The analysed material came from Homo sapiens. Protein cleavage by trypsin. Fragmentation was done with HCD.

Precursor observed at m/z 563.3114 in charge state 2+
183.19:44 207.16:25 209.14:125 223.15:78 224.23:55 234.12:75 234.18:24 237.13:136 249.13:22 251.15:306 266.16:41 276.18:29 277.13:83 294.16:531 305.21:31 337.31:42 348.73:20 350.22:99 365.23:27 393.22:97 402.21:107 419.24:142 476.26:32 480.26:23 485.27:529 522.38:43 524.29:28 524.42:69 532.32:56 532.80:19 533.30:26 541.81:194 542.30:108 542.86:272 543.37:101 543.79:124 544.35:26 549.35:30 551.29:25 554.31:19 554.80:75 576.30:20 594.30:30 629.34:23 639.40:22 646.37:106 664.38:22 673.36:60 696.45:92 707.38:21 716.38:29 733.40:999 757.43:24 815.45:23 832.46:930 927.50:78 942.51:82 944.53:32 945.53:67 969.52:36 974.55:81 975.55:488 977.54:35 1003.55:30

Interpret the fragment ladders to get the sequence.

The 2+ precursor at m/z 563.3114 corresponds to a neutral mass of 1124.608 Da.

Stepping through the y ions from the C-terminus, beginning from water plus a proton (19.018):
y 419.24: +400.22 = an unassigned stretch
y 532.32: +113.08 = L/I
y 646.37: +114.05 = N
y 733.40: +87.03 = S
y 832.46: +99.06 = V
y 969.52: +137.06 = H
MH+ - last y ion: 156.10 = possibly R, or G + V (order not shown)

b-ion ladder, read starting at the N-terminus, from a single proton (1.007):
b2 294.16: +293.15 = possibly H + R (order not shown)
b3 393.22: +99.06 = V
b4 480.26: +87.04 = S
b5 594.30: +114.04 = N
b6 707.38: +113.08 = L/I
From the last b ion up to MH+ less water: 400.22 = an unassigned stretch

Reading, N- to C-terminus: <156.10>HVSNL<400.22> (unresolved stretches are given as masses). L = Leu or Ile.

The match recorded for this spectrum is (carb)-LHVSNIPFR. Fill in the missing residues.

156.10: (carb)-L, 156.090 by calculation
400.22: PFR, 400.222 by calculation
Calculated mass 1124.609 Da; observed 1124.608 Da.

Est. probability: 99%
What each peak is: 209.14 is internal HV-CO | 237.13 is internal HV | 266.16 is a2 | 294.16 is b2 | 365.23 is a3 | 393.22 is b3 | 402.21 is y3-NH3 | 419.24 is y3 | 476.26 is b8^2+ | 480.26 is b4 | 485.27 is y8^2+ | 532.32 is y4 | 554.31 is p-H2O^2+ | 554.80 is p-NH3^2+ | 576.30 is b5-H2O | 594.30 is b5 | 629.34 is y5-NH3 | 646.37 is y5 | 707.38 is b6 | 716.38 is y6-NH3 | 733.40 is y6 | 815.45 is y7-NH3 | 832.46 is y7 | 969.52 is y8